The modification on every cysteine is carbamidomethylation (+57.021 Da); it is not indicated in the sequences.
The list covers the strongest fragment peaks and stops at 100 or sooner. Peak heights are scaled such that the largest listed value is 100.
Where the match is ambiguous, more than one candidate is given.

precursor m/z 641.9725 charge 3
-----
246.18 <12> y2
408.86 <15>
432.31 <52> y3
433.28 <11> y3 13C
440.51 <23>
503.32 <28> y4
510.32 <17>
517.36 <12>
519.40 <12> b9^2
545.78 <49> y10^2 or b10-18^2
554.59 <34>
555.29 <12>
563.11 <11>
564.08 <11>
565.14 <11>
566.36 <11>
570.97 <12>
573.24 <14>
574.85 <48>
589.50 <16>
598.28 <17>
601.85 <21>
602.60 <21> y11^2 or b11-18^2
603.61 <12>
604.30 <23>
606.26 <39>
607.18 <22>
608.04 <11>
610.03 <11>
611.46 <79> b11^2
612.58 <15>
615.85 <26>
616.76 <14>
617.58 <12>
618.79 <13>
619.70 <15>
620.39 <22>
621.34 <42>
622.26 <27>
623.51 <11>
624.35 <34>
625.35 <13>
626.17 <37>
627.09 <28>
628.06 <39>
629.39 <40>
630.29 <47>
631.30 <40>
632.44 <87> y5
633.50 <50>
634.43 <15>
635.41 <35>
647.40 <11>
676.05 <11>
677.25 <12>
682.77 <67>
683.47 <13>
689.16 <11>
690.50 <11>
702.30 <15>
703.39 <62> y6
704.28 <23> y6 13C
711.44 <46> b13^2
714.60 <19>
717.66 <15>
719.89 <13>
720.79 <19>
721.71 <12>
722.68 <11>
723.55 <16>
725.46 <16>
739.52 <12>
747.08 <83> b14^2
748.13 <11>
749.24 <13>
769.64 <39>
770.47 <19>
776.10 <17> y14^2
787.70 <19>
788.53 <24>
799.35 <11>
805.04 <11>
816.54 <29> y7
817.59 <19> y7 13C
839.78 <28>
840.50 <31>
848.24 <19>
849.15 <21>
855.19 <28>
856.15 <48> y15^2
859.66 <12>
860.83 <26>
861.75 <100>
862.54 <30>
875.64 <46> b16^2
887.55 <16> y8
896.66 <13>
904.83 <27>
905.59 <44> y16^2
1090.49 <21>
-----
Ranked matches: {"[Carbamyl]-AVCM[Oxidation]LSNTTAIAEAWAR": "75%", "none of these": "25%"}

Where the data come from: The biological source of the sample is Mus musculus. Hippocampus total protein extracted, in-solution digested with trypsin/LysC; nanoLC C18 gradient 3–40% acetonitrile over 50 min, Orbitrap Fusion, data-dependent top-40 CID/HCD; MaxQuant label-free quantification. enzyme=trypsin. The measurements used Orbitrap Fusion ETD as the mass spectrometer and CID for fragmentation. Low-resolution MS/MS; allow 0.5 m/z on fragment masses.